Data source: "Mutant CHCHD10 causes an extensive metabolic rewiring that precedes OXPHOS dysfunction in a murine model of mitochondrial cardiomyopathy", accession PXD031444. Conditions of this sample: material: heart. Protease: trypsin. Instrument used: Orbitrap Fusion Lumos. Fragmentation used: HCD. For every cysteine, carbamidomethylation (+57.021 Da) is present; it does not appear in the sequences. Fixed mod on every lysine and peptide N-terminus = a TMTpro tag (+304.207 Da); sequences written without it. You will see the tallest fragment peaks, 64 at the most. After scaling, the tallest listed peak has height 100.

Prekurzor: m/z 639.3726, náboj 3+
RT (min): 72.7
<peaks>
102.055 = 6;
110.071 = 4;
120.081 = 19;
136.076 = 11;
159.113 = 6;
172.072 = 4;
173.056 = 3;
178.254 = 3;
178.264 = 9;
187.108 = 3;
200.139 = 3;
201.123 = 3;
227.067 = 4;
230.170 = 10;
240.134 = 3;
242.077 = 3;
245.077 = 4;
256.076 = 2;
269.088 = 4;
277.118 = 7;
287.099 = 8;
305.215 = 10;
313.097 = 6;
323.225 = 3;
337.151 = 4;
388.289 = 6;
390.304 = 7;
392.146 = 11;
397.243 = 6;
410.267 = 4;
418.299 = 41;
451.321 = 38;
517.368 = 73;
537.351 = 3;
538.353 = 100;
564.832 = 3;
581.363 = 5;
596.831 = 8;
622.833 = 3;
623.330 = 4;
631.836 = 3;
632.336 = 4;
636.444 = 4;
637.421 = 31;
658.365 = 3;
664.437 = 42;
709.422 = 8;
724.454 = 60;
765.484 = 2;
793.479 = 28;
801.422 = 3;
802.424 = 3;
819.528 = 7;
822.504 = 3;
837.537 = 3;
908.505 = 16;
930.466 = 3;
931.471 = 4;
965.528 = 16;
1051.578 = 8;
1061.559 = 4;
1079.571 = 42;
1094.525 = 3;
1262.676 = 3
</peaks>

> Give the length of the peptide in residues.
12 residues in total.

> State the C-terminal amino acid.
It is lysine (K).

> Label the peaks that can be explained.
immonium E 102.06; immonium F 120.08; int. SV-CO 159.11; int. GN 172.07; int. DG 173.06; int. SV 187.11; int. IS 201.12; int. ED-H2O 227.07; int. ED 245.08; int. FE 277.12; int. DGN 287.10; cleaved tag 305.22; a1 390.30; int. FED 392.15; y5-H2O²⁺ 410.27; b1 418.30; y1 451.32; b2 517.37; y2 538.35; a3 636.44; y3 637.42; b3 664.44; y4 724.45; a4 765.48; b4 793.48; y5-H2O 819.53; y5 837.54; b5 908.51; b6 965.53; a7 1051.58; b7-H2O 1061.56; b7 1079.57

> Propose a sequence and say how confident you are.
  IVFEDGNISVSK	99%